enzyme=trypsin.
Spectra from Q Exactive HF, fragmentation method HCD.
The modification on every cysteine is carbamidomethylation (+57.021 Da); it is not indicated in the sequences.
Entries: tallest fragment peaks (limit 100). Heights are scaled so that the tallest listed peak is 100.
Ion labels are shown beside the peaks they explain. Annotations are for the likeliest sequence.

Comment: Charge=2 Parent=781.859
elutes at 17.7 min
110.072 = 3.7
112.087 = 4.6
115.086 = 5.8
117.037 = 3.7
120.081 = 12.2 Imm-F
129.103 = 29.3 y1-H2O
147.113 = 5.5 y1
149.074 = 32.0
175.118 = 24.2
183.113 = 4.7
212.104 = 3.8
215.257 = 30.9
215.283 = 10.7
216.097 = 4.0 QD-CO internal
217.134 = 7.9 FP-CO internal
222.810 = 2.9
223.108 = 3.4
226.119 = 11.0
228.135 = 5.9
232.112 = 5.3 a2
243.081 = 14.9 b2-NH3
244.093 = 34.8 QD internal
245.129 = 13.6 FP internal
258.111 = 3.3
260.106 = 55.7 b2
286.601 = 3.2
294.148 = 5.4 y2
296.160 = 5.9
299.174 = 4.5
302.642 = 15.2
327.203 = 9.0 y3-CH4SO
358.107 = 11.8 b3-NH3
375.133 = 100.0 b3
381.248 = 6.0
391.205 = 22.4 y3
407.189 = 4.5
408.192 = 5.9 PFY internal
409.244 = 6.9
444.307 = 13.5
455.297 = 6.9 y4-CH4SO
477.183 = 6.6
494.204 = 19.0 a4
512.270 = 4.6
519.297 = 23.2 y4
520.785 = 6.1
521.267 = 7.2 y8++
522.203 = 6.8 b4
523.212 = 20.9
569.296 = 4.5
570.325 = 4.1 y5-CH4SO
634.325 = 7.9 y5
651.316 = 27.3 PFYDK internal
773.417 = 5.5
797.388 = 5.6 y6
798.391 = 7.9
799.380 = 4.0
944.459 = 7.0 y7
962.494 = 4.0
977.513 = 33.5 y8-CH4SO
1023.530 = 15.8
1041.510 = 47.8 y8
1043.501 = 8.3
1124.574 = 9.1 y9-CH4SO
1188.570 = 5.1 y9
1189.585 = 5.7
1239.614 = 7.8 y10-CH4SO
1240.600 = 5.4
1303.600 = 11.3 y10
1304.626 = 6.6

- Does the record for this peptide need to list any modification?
  Yes (oxidation on M11).

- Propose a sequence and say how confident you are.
  MQDFPFYDKPM[+15.9949]K
P(correct): 0.99
Alternatives: none in contention

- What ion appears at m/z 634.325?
  m/z 634.325 corresponds to y5, i.e. the last 5 residues (DKPMK), charge 1+.

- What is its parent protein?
  RRM domain-containing protein (LOC100841222, I1HLM8), residues 83 to 94.